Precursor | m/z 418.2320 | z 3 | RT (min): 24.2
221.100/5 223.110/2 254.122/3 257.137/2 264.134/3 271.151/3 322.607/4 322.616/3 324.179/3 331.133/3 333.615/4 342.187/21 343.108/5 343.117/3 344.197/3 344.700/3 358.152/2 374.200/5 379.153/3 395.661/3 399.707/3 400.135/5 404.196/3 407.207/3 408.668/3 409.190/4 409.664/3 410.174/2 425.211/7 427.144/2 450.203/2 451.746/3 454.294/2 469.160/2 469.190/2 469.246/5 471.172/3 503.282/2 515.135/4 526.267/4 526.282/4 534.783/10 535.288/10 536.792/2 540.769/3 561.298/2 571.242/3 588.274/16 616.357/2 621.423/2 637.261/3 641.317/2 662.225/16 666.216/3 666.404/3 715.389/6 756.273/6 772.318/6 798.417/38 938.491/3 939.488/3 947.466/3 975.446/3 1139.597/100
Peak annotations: 271.15 -> int(NR); 342.19 -> int(ANR); 399.71 -> y(6)++; 407.21 -> y(3)-H2O; 425.21 -> y(3); 469.25 -> y(7)-NH3++; 526.27 -> y(8)-NH3++; 534.78 -> y(8)++; 535.29 -> y(8)++ M+1; 561.30 -> y(9)-H2O++; 571.24 -> y(4)-NH3; 588.27 -> y(4); 798.42 -> y(6); 1139.60 -> y(9)
Top hit: IANRPIYSYR - fairly high
Modified residues: none
Monoisotopic mass: 1251.6724 Da
Mass error: +1.4 ppm
Explained intensity: 57%
Cleavages seen: 5 of 9
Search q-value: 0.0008
Residues whose order the peaks leave open: N3-R4, P5-I6, S8-R10

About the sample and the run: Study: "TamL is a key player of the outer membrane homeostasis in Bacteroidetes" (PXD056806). The sample is from Flavobacterium johnsoniae. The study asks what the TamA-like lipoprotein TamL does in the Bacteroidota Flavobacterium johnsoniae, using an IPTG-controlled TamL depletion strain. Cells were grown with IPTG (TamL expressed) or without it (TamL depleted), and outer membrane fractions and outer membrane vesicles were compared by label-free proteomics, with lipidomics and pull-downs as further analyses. Recorded for this sample: medium: CYE medium. The sample was digested using trypsin. Instrument used: timsTOF Pro.